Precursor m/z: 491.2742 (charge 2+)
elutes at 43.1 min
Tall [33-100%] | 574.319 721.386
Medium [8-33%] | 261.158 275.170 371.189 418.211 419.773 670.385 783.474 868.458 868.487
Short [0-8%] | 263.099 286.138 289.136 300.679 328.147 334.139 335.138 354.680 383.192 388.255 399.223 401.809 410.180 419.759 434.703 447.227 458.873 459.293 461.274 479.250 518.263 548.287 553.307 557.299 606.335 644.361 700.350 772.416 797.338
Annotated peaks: 275.170 y3 +AGK, 388.255 y4 +I, 459.293 y5 +A, 574.319 y6 +D, 721.386 y7 +F, 868.458 y8 +F, 261.158 b2 +LF, 557.299 y6-NH3, 334.139 int FDA, 447.227 int FDAI
First choice: LFFDAIAGK [high]
Modified residues: none
Elemental formula: C48H72N10O12
Explained intensity: 59%
Bonds covered: 6 of 8
From protein: TetR-family transcriptional regulator (CCNA_00959, A0A0H3C519)
Protein positions: 132-140
Species: Caulobacter vibrioides
Observed mass: 980.534 Da
Residues whose order the peaks leave open: A7-K9

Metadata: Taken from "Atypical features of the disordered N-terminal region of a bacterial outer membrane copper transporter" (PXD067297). Sample from Caulobacter vibrioides NA1000. Recorded for this sample: strain: NA1000; medium: PYE. Digest: trypsin. The instrument used was timsTOF Pro.